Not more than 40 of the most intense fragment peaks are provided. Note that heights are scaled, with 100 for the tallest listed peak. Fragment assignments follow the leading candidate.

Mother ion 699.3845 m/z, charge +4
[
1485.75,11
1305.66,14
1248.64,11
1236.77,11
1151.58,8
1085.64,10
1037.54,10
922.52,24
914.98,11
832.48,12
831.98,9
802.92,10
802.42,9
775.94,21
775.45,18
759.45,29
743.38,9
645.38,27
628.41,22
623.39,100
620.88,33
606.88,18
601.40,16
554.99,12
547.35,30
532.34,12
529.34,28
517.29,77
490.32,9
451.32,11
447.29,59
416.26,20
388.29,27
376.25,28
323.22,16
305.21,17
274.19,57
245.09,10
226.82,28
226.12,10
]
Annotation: 416.26 is y4, 529.34 is y5 +I, 628.41 is y6 +V, 759.45 is y7 +M, 922.52 is y8 +Y, 1037.54 is y9 +D, 1151.58 is y10 +N, 1248.64 is y11 +P, 1305.66 is y12 +G, 376.25 is b1 +[TMTpro]-A, 447.29 is b2 +A, 645.38 is b4 +PT, 623.39 is b7²⁺ +PAK[TMTpro], 1485.75 is y14-CH4SO, 245.09 is int. PM[Oxidation], 305.21 is cleaved tag
Putative peptide: [TMTpro]-AAPTPAK[TMTpro]PM[Oxidation]GPNDYMVIGLAR
Assignment confidence: 99%
Error: -2.8 ppm | Matched intensity: 47% | Cleavages seen: 13 of 20 | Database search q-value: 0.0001 | Stretches of unproven order: P3-T4, P5-K7, P8-M9, G18-R21

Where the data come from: The proteins had been digested by trypsin. The experiment used Orbitrap Fusion Lumos as its mass spectrometer.